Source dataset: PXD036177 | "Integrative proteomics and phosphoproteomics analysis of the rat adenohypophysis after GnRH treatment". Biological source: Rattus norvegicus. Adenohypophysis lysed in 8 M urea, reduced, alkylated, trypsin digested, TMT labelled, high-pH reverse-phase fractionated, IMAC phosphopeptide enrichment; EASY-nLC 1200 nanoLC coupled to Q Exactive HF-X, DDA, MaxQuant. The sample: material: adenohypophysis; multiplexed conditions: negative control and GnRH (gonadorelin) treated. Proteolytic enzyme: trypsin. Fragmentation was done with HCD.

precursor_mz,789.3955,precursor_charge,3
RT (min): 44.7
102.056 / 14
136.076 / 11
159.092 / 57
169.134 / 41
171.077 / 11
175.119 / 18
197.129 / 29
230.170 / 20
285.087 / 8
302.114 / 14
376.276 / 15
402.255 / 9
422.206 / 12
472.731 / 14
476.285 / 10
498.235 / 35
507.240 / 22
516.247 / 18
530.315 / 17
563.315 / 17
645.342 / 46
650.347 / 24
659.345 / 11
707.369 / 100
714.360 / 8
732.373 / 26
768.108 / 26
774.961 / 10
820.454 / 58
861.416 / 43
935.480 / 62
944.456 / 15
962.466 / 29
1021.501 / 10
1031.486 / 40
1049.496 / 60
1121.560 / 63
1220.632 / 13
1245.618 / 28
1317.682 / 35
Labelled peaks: 102.06 is E immonium | 159.09 is W immonium | 169.13 is internal PV-CO | 175.12 is y1 | 197.13 is internal PV | 230.17 is intact tag | 302.11 is internal WD | 402.26 is b2 | 476.29 is y4 | 498.24 is internal PVWD | 530.32 is b3 | 563.32 is y5 | 645.34 is b4 | 650.35 is y6 | 659.35 is y12++ | 707.37 is y7 | 714.36 is b5-H2O | 732.37 is b5 | 820.45 is y8 | 861.42 is b6 | 935.48 is y9 | 944.46 is b7-H2O | 962.47 is b7 | 1021.50 is a8 | 1031.49 is b8-H2O | 1049.50 is b8 | 1121.56 is y10 | 1220.63 is y11 | 1245.62 is b10 | 1317.68 is y12
Best match: (tmt)-TAQDSETSPVWDLGSSSLTR (confident, 99%)
Calculated mass: 2365.1600 Da
Explained intensity: 87%
Cleavages seen: 16 of 19
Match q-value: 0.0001
Stretches of unproven order: T1-A2, S17-T19